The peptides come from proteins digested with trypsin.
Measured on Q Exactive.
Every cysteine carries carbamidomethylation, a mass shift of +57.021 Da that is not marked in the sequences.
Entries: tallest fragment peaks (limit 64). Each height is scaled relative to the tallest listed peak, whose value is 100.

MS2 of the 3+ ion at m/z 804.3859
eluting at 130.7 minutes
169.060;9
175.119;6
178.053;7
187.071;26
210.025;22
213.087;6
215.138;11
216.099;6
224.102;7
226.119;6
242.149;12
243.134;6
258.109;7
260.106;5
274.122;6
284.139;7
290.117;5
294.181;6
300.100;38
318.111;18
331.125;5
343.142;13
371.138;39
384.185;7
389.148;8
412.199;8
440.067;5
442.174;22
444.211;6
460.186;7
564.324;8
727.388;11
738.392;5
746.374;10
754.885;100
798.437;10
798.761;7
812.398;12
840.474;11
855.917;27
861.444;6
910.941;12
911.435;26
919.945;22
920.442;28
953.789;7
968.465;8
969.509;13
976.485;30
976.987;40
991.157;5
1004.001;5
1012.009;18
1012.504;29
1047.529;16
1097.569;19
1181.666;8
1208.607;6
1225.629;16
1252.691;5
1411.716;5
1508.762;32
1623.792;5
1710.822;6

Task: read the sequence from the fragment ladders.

Precursor m/z = 804.3859, charge = 3+, neutral mass = 2410.136 Da.

Start at 19.018 (water plus a proton) and follow the y series from the C-terminus:
y2 294.181: +275.163 = maybe F + K; order not shown
y4 564.324: +270.143 = maybe N + R; order not shown
y5 727.388: +163.064 = Y
y6 840.474: +113.086 = L/I
y7 969.509: +129.035 = E
y8 1097.569: +128.060 = Q
y9 1225.629: +128.060 = Q
y10 1411.716: +186.087 = W
y11 1508.762: +97.046 = P
y12 1623.792: +115.030 = D
y13 1710.822: +87.030 = S
What remains between the final y ion and the whole peptide (MH+)? 700.32 = unidentified residues

b series, N-terminal residue first, counted from a proton (1.007):
b? 187.071: +186.064 = maybe W, or A + D, or E + G; order not shown
b? 318.111: +131.040 = M
b? 389.148: +71.037 = A
b? 460.186: +71.038 = A

Joining the ladders at b 460.186 and y 1710.822: 241.14 = maybe L/I + Q; order not shown

Sequence with mass gaps: [gap 186.064]MAA[gap 241.14]SDPWQQELY[gap 270.143][gap 275.163]. I and L are not distinguished.

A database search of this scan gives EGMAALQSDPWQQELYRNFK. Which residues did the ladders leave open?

EG weighs 186.064, for the gap of 186.064.
LQ weighs 241.143, for the gap of 241.14.
RN weighs 270.144, for the gap of 270.143.
FK weighs 275.163, for the gap of 275.163.
Peptide mass: 2410.138 Da (calculated).

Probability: 99%
Peak identities: 754.885 y11++, 976.987 y15++ iso1, 371.138 b4-H2O, 300.100 b3-H2O, 1508.762 y11, 976.485 y15++, 1012.504 y16++ iso1, 920.442 y14++ iso1, 855.917 y13++, 911.435 y14-NH3++, 187.071 b2, 442.174 b5-H2O, 919.945 y14++, 1097.569 y8, 1012.009 y16++, 318.111 b3, 1047.529 y17++, 1225.629 y9, 969.509 y7, 242.149 internal LQ, 910.941 y14-H2O++, 812.398 y12++, 215.138 internal EL-CO, 840.474 y6, 727.388 y5, 746.374 y11-NH3++, 169.060 b2-H2O, 412.199 internal PWQ, 389.148 b4, 564.324 y4, 258.109 internal QE, 460.186 b5, 284.139 internal PW, 213.087 internal DP, 1710.822 y13, 294.181 y2, 1208.607 y9-NH3, 243.134 internal EL, 274.122 internal MAA, 216.099 internal QS, 444.211 internal LQSD, 260.106 internal GMA, 1411.716 y10, 331.125 internal QSD, 1623.792 y12, 290.117 a3